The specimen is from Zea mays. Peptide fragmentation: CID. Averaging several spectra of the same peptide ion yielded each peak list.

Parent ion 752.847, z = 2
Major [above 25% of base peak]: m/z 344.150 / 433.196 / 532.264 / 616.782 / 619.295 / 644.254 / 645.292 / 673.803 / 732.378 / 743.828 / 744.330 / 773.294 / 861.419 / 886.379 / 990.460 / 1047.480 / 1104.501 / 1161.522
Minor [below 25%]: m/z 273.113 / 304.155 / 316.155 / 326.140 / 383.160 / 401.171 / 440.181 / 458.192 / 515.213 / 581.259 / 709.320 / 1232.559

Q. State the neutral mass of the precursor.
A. The calculation (m/z − 1.00728) × 2 returns 1503.679 Da.

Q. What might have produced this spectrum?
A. SAGGAGGGEELSVEER, probability 99%

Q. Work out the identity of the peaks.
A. 273.113 = b4, 304.155 = y2, 316.155 = a5, 326.140 = b5-H2O, 344.150 = b5, 383.160 = b6-H2O, 401.171 = b6, 433.196 = y3, 440.181 = b7-H2O, 458.192 = b7, 515.213 = b8, 532.264 = y4, 581.259 = y11²⁺, 616.782 = y12²⁺, 619.295 = y5, 644.254 = b9, 645.292 = y13²⁺, 673.803 = y14²⁺, 709.320 = y15²⁺, 732.378 = y6, 743.828 = parent-H2O²⁺, 744.330 = parent-H2O²⁺ iso1, 773.294 = b10, 861.419 = y7, 886.379 = b11, 990.460 = y8, 1047.480 = y9, 1104.501 = y10, 1161.522 = y11, 1232.559 = y12